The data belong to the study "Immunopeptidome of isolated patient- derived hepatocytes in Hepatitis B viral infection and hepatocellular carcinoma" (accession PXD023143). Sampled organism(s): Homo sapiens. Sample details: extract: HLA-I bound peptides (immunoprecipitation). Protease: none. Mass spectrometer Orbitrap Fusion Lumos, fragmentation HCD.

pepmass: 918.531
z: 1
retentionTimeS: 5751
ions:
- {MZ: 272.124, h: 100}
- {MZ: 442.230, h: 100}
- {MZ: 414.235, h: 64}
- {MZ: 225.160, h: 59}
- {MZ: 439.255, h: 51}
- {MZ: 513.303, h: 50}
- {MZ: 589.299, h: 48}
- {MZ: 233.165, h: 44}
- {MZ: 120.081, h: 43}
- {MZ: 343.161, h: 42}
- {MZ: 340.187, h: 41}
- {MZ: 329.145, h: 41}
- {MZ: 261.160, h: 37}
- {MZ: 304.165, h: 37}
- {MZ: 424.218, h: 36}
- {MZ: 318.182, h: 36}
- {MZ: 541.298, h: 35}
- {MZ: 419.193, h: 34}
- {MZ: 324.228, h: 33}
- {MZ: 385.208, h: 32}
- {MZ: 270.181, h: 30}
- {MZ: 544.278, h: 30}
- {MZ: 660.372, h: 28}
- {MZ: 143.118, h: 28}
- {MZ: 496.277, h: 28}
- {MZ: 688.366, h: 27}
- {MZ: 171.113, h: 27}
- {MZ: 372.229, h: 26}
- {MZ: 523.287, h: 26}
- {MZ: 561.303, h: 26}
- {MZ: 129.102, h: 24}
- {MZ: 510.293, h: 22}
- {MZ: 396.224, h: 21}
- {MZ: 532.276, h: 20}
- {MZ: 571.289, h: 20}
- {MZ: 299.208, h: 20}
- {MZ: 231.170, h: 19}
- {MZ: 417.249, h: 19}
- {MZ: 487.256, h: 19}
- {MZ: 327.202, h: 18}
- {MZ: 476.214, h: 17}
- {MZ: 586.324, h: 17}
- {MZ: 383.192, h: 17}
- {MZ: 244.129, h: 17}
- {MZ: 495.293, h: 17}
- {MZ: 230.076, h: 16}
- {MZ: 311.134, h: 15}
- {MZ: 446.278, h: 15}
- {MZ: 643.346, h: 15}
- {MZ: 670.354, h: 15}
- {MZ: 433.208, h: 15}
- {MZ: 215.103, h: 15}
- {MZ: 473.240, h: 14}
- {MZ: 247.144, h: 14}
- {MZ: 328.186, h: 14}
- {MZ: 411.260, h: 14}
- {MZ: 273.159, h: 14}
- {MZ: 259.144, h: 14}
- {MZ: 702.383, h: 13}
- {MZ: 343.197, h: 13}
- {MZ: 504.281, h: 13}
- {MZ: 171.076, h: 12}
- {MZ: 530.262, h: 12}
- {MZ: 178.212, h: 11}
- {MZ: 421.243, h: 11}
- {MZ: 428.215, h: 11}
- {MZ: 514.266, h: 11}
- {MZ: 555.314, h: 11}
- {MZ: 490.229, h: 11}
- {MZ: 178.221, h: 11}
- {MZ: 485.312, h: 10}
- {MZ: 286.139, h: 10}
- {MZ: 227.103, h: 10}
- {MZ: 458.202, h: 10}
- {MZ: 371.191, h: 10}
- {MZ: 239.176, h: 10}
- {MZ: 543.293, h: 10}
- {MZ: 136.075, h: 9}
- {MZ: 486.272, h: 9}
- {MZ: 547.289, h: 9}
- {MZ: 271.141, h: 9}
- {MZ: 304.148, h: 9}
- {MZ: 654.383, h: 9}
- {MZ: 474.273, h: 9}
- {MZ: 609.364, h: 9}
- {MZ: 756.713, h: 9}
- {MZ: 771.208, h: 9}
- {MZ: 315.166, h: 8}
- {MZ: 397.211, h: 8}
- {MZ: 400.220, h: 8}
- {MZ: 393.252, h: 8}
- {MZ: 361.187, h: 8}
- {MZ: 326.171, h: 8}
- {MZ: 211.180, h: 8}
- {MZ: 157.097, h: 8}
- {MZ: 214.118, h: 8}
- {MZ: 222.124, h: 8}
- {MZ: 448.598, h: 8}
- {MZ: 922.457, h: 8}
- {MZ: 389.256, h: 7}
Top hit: GLVDGVFLV (prob. 98%)
Modified residues: none; Molecular formula: C44H71N9O12; Monoisotopic mass: 917.5222 Da; Intensity explained: 26%; Bonds covered: 6 of 8; Source protein: Growth factor receptor-bound protein 14 (GRB14, Q14449); Neutral mass: 917.524 Da
What each peak is: y2 (231.170), b2 (171.113), b3 (270.181), b4 (385.208), b5 (442.230), b6 (541.298), b7 (688.366), b5-H2O (424.218), b6-H2O (523.287), b7-H2O (670.354), a2 (143.118), a5 (414.235), a6 (513.303), a7 (660.372), immonium F (120.081)